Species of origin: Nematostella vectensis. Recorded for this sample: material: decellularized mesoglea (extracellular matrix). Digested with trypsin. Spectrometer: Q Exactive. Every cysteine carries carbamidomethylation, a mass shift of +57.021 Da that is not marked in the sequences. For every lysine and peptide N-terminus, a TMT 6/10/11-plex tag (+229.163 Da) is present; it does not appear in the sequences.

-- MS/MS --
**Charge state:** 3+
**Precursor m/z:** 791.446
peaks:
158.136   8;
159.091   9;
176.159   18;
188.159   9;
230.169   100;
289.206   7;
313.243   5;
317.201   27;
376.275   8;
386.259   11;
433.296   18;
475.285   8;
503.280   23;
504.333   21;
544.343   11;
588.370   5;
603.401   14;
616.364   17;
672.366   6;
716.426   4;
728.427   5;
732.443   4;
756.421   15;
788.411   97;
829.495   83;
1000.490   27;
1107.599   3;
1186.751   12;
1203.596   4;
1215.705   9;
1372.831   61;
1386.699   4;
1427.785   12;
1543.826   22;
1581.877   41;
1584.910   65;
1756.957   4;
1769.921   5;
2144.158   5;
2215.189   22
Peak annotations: y1 = 376.28 | y2 = 433.30 | y3 = 504.33 | y4 = 603.40 | y5 = 732.44 | y6 = 829.50 | y7 = 1186.75 | y8 = 1372.83 | y10 = 1584.91 | y12 = 1756.96 | b1 = 317.20 | b2 = 503.28 | b3 = 616.36 | b5 = 788.41 | b7 = 1000.49 | b9 = 1543.83 | b11 = 1769.92 | a1 = 289.21 | a2 = 475.29 | a3 = 588.37 | int. WK = 544.34 | int. PDWK = 756.42 | imm(W) = 159.09 | whole tag = 230.17
Ranking:
1. SWLGDPDWKPEVAGK	0.99
Elemental formula: C102[13C]12H173N22[15N]3O29
Backbone bonds with an ion: 12 of 14
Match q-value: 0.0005
From protein: phosphoenolpyruvate carboxykinase (GTP) (NEMVEDRAFT_v1g166171, A7S417)
Species: Nematostella vectensis
Measured neutral mass: 2371.316 Da
Residues the ladder does not order: G4-D5, P6-D7